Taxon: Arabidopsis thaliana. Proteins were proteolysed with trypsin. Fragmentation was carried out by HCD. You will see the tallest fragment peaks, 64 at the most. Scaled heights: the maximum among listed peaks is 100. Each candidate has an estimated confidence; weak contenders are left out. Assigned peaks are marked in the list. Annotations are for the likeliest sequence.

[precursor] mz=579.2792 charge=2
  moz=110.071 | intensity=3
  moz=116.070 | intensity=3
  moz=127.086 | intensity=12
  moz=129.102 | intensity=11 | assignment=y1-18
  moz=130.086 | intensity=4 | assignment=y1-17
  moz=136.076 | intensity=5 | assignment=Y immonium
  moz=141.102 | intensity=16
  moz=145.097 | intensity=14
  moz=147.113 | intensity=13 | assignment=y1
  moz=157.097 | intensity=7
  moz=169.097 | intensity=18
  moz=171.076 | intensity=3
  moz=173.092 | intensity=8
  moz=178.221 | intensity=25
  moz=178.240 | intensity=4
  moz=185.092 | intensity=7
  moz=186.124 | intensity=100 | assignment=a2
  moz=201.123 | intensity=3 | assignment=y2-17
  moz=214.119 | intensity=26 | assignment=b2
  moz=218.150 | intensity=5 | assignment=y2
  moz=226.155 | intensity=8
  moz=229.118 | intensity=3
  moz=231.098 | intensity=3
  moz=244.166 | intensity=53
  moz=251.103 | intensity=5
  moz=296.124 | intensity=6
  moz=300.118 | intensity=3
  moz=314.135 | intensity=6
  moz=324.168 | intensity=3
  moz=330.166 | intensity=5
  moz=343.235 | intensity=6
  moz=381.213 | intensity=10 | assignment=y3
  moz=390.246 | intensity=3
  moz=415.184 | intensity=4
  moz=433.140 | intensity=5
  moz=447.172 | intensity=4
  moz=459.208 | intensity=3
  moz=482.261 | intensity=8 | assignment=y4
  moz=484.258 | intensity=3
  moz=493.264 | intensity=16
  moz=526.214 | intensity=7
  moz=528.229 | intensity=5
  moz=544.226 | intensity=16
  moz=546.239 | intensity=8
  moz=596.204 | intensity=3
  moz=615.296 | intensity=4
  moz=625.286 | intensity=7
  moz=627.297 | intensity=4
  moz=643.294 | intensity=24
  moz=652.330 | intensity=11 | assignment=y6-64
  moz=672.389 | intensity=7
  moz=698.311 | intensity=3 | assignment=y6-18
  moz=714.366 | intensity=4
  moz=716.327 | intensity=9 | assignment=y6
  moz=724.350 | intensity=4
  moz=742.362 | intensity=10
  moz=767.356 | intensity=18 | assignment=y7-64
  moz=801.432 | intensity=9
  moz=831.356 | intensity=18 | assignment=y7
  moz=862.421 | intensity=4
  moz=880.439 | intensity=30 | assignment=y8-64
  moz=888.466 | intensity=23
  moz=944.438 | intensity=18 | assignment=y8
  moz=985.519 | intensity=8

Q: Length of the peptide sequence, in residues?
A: 10 amino acid residues.

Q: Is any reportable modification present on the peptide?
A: Yes. To be listed: oxidation on M6.

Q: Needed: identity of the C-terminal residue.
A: Lysine (K).

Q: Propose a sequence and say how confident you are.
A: NVIDSM[Oxidation]TYAK, 0.99
Probably mixed in: ATPSETEVVPK, charge 2, m/z 579.31; its peaks: 173.09 is b2 | 244.17 is y2 | 343.24 is y3 | 672.39 is y6 | 801.43 is y7 | 888.47 is y8 | 985.52 is y9